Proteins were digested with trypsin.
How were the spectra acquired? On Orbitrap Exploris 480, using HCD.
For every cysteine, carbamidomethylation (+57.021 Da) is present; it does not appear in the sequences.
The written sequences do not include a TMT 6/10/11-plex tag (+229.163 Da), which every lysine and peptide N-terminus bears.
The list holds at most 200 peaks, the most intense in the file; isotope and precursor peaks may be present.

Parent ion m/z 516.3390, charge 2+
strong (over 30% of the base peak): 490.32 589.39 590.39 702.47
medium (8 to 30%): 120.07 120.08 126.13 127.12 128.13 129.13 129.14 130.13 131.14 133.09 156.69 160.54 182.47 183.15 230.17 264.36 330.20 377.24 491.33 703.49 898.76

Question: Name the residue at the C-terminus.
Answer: That is threonine (T).

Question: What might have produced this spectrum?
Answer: FLVLPLT (95%)

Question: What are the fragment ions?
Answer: 120.07 y1, 120.08 imm. F, 126.13 reporter, 127.12 reporter, 128.13 reporter, 129.13 reporter, 129.14 reporter, 130.13 reporter, 131.14 reporter, 230.17 tag ion, 330.20 y3, 377.24 b1, 490.32 b2, 491.33 b2 M+1, 589.39 b3, 590.39 b3 M+1, 702.47 b4

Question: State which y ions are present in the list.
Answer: y1 and y3.

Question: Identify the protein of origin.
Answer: Xylosyltransferase 2 (XYLT2, Q9H1B5), residues 743 to 749.

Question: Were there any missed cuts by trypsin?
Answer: No.